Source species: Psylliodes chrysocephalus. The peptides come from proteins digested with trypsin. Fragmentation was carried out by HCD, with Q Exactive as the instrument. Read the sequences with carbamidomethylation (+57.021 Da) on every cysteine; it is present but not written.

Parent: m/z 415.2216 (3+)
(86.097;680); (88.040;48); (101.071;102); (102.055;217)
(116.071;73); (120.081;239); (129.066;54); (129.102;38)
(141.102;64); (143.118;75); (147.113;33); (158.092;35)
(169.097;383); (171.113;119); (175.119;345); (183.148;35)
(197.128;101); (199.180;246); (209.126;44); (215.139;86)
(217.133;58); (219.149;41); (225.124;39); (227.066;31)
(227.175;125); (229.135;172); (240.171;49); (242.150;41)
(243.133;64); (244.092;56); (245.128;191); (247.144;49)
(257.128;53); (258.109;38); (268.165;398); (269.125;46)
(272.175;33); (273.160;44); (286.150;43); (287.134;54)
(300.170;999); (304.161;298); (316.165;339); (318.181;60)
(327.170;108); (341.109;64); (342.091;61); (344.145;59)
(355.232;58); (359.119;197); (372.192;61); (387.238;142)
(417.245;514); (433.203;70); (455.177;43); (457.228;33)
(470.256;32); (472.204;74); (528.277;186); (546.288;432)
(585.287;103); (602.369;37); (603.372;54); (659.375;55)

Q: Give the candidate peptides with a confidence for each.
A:
* LLQDDLEIER: 99%

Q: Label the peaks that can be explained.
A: {"y1": 175.119, "y2": 304.161, "y3": 417.245, "y3++": 209.126, "y4": 546.288, "y5": 659.375, "b2": 227.175, "b3": 355.232, "b4": 470.256, "b5": 585.287, "y1-NH3": 158.092, "y2-H2O": 286.150, "y2-NH3": 287.134, "y4-H2O": 528.277, "a2": 199.180, "internal DDL": 344.145, "internal QDD": 359.119, "internal LQDD": 472.204, "immonium L/I": 86.097, "immonium D": 88.040, "immonium Q": 101.071, "immonium E": 102.055}

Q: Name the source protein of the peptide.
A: Paramyosin (PSYICH_LOCUS13448, A0A9P0GES1), residues 45 to 54.

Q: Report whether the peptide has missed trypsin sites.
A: Zero missed sites.

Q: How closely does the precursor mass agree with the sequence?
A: The calculated m/z comes out at 415.2225, for an error of -2.1 ppm.